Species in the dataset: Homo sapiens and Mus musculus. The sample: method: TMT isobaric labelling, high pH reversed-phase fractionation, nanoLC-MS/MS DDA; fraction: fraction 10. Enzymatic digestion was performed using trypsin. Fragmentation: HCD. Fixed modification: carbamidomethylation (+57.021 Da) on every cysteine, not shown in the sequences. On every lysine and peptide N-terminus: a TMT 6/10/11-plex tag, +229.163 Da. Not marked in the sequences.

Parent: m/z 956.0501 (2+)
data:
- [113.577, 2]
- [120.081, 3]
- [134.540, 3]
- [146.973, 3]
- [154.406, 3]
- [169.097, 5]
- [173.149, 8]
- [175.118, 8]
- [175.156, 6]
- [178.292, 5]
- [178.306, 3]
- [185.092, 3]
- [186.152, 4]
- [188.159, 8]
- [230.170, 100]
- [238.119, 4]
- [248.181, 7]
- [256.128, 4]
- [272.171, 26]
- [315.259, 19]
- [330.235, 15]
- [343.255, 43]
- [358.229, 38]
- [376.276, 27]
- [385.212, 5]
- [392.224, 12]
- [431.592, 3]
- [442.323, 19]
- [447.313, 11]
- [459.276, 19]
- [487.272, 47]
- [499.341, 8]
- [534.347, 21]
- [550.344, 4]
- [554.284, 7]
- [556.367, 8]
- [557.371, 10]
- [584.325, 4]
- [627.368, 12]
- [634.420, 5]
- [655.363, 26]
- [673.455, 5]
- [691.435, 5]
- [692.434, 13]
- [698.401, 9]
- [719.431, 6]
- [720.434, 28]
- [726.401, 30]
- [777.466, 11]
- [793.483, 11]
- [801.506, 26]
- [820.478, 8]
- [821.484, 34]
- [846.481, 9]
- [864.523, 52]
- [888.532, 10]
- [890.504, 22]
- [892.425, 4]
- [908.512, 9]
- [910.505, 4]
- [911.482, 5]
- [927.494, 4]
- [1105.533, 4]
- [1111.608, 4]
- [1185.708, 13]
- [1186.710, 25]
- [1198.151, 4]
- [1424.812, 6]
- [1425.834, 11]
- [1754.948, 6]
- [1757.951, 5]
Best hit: QEPAAPSLSPAVSAK [99%]
Mods: only the fixed ones | Formula: C79[13C]8H145N19[15N]2O26 | Calculated monoisotopic mass: 1910.0879 Da | Error: -1.2 ppm | Backbone bonds with an ion: 10 of 14 | Measured neutral mass: 1910.086 Da | Order taken from the database: P6-L8, P10-V12
Annotation: 230.170: cleaved tag, 238.119: internal-APS-H2O, 256.128: internal-APS, 330.235: a1, 358.229: b1, 376.276: y1, 385.212: internal-PSLS, 447.313: y2, 459.276: a2, 487.272: b2, 534.347: y3, 584.325: b3, 627.368: a4, 655.363: b4, 698.401: a5, 726.401: b5, 801.506: y6, 888.532: y7, 1185.708: y10